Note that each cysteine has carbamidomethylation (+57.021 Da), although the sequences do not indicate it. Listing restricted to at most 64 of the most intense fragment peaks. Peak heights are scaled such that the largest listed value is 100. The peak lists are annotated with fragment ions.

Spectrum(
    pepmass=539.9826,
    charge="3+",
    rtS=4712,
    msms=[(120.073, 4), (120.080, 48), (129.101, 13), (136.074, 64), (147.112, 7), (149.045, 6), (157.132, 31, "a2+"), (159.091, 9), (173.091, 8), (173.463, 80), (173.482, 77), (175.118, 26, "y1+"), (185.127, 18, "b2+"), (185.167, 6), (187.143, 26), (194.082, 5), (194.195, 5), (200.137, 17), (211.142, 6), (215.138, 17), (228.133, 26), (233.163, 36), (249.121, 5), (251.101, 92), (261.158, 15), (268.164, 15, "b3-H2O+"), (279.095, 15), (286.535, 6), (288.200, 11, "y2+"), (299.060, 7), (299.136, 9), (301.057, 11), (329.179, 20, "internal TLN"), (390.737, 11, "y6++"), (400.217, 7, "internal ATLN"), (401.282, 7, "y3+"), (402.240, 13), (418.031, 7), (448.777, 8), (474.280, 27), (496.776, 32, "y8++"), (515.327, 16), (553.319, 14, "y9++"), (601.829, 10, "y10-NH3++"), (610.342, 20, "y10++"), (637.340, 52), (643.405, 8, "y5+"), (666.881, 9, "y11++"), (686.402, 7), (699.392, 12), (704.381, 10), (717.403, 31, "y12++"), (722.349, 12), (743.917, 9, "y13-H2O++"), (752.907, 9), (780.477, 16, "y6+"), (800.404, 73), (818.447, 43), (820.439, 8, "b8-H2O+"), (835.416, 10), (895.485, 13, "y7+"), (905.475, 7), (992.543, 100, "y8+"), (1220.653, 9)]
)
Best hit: IATLNLPDHLELLR
P(correct): 99%
Mods: none
Formula: C73H124N20O21
Calculated monoisotopic mass: 1616.9250 Da
Precursor mass error: +0.6 ppm
Bond coverage: 11 of 13
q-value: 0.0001
Measured neutral mass: 1616.926 Da
Residues the ladder does not order: I1-A2, L10-E11

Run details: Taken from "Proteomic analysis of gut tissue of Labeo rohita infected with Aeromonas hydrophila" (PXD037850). Organism: Labeo rohita. SDS lysis, FASP trypsin digestion, C18 tip cleanup; 1 ug peptides on Easy-nLC 1200 with Orbitrap Fusion, 120 min gradient, DDA, label-free quantification. Sample conditions: material: intestine tissue; treatment: vehicle (PBS injection); time: 48 hours post infection. Enzyme used for proteolysis: trypsin. Measured on Orbitrap Fusion (HCD).